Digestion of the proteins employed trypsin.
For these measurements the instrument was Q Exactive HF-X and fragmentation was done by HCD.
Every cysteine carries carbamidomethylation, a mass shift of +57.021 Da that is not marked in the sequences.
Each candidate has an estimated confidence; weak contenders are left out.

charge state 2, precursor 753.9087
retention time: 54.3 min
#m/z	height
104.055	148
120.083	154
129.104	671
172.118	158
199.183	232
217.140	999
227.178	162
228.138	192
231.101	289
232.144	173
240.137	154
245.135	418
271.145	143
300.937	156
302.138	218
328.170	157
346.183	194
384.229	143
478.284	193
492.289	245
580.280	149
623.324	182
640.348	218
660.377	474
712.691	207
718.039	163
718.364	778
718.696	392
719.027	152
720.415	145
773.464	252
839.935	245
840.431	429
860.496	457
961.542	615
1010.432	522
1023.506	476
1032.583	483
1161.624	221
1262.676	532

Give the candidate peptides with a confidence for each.
MITEATSISEVLGR
Certainty: near certain, 99%

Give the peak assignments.
217.14 [a2+] | 961.54 [y9+] | 1262.68 [y12+] | 1032.58 [y10+] | 660.38 [y6+] | 860.50 [y8+] | 245.14 [b2+] | 231.10 [internal TE] | 773.46 [y7+] | 1161.62 [y11+] | 302.14 [internal TEA] | 346.18 [b3+] | 623.32 [y12-NH3++] | 232.14 [y2+] | 328.17 [b3-H2O+] | 104.06 [imm(M)]
Likely interfering peptide: NIHIIEGMDILGGSNDGSGTMK [z=3] - 228.14 [b2+] | 478.28 [b4+] | 580.28 [y6+] | 720.42 [b6+] | 1010.43 [y11+] | 1023.51 [b9+]